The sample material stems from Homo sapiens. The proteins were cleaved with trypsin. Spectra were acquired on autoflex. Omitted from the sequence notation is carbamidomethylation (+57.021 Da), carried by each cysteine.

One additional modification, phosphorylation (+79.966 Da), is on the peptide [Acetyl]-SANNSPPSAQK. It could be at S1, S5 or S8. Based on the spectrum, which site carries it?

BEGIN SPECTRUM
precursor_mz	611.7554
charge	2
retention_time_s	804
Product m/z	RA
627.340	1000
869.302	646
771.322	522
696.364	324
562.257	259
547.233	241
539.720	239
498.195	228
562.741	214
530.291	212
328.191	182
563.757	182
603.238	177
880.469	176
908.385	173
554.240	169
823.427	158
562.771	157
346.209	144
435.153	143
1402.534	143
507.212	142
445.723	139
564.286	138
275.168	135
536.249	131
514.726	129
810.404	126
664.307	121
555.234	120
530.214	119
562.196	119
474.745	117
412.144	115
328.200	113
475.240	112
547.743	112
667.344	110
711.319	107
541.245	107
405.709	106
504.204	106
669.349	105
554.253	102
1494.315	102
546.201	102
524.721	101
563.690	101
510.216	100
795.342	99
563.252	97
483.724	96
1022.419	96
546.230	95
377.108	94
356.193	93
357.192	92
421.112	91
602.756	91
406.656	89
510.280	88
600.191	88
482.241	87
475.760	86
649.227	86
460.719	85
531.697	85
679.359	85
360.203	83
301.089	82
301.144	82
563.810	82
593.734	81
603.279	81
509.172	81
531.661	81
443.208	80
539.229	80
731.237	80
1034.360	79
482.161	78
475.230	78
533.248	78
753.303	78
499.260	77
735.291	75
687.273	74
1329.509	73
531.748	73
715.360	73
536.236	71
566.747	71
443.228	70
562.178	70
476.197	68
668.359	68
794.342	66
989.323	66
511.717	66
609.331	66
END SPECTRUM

Judged by y5 at 530.291 and y6 at 627.340, the fit is to S5 and not to S8. A fit to y10²⁺ at 547.233, y8 at 908.385 and y9 at 1022.419 is obtained with S5 and not with S1. Site: S5. Peptide: [Acetyl]-SANNS[Phospho]PPSAQK.

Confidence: confident
Annotated peaks: 275.168 (y2), 346.209 (y3), 405.709 (y8-H3PO4²⁺), 412.144 (b4-NH3), 498.195 (b5-H3PO4), 511.717 (y9²⁺), 530.291 (y5), 547.233 (y10²⁺), 562.771 (precursor-H3PO4²⁺), 602.756 (precursor-H2O²⁺), 603.238 (precursor-NH3²⁺), 609.331 (y6-H2O), 627.340 (y6), 696.364 (y7-H3PO4), 794.342 (y7), 810.404 (y8-H3PO4), 908.385 (y8), 1022.419 (y9)